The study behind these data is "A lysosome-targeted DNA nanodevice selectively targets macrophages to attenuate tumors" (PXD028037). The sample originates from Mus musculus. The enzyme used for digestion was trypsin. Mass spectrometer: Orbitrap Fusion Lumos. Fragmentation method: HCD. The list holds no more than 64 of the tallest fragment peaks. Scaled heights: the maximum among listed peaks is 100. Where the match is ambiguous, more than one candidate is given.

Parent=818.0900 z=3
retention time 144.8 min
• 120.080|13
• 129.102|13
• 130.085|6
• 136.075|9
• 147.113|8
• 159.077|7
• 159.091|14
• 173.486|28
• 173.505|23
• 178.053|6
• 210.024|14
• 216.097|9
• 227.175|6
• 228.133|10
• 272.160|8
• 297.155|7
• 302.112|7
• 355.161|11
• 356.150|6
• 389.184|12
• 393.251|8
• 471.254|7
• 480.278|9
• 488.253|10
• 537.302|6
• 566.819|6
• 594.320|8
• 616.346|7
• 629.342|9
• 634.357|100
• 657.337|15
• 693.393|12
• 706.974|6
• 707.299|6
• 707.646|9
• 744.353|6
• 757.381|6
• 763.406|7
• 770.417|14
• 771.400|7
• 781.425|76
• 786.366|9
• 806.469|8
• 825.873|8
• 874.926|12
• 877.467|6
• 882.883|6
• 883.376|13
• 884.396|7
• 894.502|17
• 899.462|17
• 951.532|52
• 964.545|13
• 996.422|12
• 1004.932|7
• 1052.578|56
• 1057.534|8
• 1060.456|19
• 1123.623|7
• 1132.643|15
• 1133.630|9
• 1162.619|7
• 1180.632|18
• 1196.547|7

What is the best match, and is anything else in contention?
INKDWLEGTSQGATGIFPGSFVK (confidence 0.99)

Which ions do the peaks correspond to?
120.08 imm F | 129.10 y1-H2O | 130.09 y1-NH3 | 147.11 y1 | 159.08 int GT | 159.09 imm W | 216.10 int SQ | 228.13 b2 | 272.16 int TGI | 302.11 int DW | 389.18 int FPGS | 393.25 y3 | 471.25 b4 | 480.28 y4 | 488.25 int PGSFV | 537.30 y5 | 616.35 y6-H2O | 629.34 a5 | 634.36 y6 | 657.34 b5 | 763.41 y7-H2O | 770.42 b6 | 781.43 y7 | 877.47 y8-NH3 | 894.50 y8 | 899.46 b7 | 951.53 y9 | 1052.58 y10 | 1057.53 b9 | 1123.62 y11 | 1162.62 y12-H2O | 1180.63 y12

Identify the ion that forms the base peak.
mz=634.357; ion=y6; description=the last 6 residues (PGSFVK), charge 1+

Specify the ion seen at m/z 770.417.
The ion b6 accounts for m/z 770.417: the first 6 residues (INKDWL), charge 1+.